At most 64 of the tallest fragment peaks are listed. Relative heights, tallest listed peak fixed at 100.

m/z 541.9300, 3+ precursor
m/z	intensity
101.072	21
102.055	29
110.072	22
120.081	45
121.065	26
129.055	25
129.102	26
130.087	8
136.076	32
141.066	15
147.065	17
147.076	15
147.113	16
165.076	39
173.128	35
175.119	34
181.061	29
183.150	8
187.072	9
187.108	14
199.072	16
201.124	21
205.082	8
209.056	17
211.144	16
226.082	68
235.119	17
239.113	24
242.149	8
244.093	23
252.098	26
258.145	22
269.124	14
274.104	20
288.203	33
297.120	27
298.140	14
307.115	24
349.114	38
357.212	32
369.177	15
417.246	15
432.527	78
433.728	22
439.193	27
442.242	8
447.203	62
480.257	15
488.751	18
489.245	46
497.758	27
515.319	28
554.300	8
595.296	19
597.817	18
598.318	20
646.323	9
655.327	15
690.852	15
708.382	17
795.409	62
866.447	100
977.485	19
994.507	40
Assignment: ENADSLQASLRPHAD - very strong, 99%
Modified residues: none
Elemental formula: C66H106N22O26
Calculated mass: 1622.7649 Da
Share of listed intensity explained: 43%
Bonds covered: 11 of 14
Protein match: Apolipoprotein A-IV (APOA4, P06727)
Position in protein: 170-184
Ion assignments: 866.447 = y8, 226.082 = b2-H2O, 795.409 = y7, 489.245 = y9-NH3(2+), 994.507 = y9, 102.055 = a1, 439.193 = y4, 497.758 = y9(2+), 297.120 = b3-H2O, 244.093 = b2, 110.072 = immonium H, 433.728 = y8(2+), 101.072 = immonium Q, 274.104 = int ADS, 598.318 = y11(2+) M+1, 595.296 = y5, 977.485 = y9-NH3, 488.751 = y9-H2O(2+), 597.817 = y11(2+), 708.382 = y6, 690.852 = y13(2+), 655.327 = y12(2+), 646.323 = y12-H2O(2+), 187.072 = y2-H2O, 554.300 = y10(2+), 205.082 = y2

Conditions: The sample material stems from Homo sapiens. The fragmentation method was HCD.